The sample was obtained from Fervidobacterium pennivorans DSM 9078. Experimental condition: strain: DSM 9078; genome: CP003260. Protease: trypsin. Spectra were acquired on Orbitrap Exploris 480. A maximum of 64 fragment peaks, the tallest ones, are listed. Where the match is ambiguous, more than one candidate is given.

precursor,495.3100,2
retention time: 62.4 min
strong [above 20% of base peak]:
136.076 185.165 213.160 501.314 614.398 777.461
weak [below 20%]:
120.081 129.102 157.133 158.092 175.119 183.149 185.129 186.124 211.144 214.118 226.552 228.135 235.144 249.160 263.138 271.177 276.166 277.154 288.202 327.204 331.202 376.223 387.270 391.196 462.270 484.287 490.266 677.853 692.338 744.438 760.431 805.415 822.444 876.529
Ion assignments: y1 +R (175.119); y2 +I (288.202); y3 +V (387.270); y4 +N (501.314); y5 +I (614.398); y6 +Y (777.461); y7 +V (876.529); b2 +IV (213.160); b3 +Y (376.223); y1-NH3 (158.092); y2-NH3 (271.177); y4-NH3 (484.287); y6-NH3 (760.431); a2 (185.165); internal NV-CO (186.124); internal NV (214.118); internal IN (228.135); internal VY-CO (235.144); internal YI-CO (249.160); internal VY (263.138); internal YI (277.154); internal INV (327.204); internal YIN (391.196); internal VYIN (490.266); immonium Y (136.076)
Peptide call: IVYINVIR
Match probability: 99%
Modified residues: none
Theoretical neutral mass: 988.6070 Da
Cleavages seen: 7 of 7
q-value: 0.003
Stretches of unproven order: none